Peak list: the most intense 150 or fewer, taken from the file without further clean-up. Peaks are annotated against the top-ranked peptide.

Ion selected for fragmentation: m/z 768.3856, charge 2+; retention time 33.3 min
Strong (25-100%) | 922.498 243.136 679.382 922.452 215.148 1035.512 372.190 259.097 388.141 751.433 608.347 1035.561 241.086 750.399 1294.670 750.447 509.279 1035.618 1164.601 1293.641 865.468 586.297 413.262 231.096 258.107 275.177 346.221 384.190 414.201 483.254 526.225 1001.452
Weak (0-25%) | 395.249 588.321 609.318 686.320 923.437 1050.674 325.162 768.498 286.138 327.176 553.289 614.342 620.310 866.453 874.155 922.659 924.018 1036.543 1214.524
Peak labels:
- y3 +GAK, 275.18
- y4 +A, 346.22
- y5 +Y, 509.28
- y6 +V, 608.35
- y7 +A, 679.38
- y8 +A, 750.40
- y9 +D, 865.47
- y10 +G, 922.45
- y11 +L, 1035.56
- y12 +E, 1164.60
- y13 +E, 1293.64
- b2 +IE, 243.14
- b3 +E, 372.19
- a2, 215.15
- int(DAA), 258.11
- int(LGD), 286.14
- int(EEE), 388.14
Putative IDs: {"IEEELGDAAVYAGAK": "99%"}
Mods: none | Monoisotopic mass: 1534.7515 Da | Explained intensity: 45% | Bonds covered: 11 of 14 | Observed mass: 1534.757 Da | Residues whose order the peaks leave open: I1-E2, G13-K15

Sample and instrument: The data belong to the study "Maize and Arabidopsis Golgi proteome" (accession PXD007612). Species listed for the study: Arabidopsis thaliana and Zea mays. Digest: trypsin. Instrument used: TripleTOF 5600.